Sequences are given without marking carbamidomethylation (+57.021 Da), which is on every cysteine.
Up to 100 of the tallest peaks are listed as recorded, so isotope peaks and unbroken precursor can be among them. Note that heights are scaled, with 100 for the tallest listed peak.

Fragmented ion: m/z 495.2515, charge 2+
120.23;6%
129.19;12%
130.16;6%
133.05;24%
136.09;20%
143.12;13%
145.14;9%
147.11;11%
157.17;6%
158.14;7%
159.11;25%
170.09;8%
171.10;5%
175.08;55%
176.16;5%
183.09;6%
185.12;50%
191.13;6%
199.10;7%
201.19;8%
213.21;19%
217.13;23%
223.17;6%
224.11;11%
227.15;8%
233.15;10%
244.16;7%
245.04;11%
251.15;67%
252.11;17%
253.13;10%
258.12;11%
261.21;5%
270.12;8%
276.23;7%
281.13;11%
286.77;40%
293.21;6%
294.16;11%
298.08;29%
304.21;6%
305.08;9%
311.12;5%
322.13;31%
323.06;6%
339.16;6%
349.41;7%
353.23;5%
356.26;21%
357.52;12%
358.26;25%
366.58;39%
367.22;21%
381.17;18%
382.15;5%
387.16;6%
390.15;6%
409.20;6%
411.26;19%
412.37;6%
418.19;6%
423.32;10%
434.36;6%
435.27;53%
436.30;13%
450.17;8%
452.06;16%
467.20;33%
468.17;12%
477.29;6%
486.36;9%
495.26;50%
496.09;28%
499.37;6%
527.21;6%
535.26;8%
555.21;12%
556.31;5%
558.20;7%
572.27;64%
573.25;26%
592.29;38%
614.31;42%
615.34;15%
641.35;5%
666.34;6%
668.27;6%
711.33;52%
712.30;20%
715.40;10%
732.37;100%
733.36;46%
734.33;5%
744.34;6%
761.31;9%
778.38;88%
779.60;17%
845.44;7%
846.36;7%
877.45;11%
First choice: SGICHLFR (confident, 99%)
Modified residues: only the fixed ones
Monoisotopic mass: 988.4913 Da
Precursor mass error: -2.9 ppm
Intensity explained: 33%
Cleavages seen: 6 of 7
Protein's organism: Homo sapiens
Peak identities:
* 732.37 = y5
* 572.27 = y4
* 175.08 = y1
* 435.27 = y3
* 733.36 = y5 isotope
* 286.77 = y4(2+)
* 366.58 = y5(2+)
* 322.13 = y2
* 573.25 = y4 isotope
* 436.30 = y3 isotope
* 555.21 = b5
* 258.12 = b3
* 423.32 = y6(2+)
* 486.36 = precursor-18(2+)
* 305.08 = y2-17
* 145.14 = b2
* 845.44 = y6
* 158.14 = y1-17
* 157.17 = y1-18
* 527.21 = a5
* 668.27 = b6
* 304.21 = y2-18
* 390.15 = a4
* 556.31 = b5 isotope

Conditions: Derived from Homo sapiens. The sample: run type: fraction series; strain: HCCLM3; material: cultured cells; health: hepatocellular carcinoma; medium: DMEM with 10% fetal bovine serum; extract: whole-cell lysate tryptic peptides, high-pH reversed-phase fractionated; fraction: 1. Proteins were proteolysed with trypsin. Tandem mass spectra were obtained on Q Exactive HF by means of HCD fragmentation. Expect fragment mass errors of up to 0.5 m/z.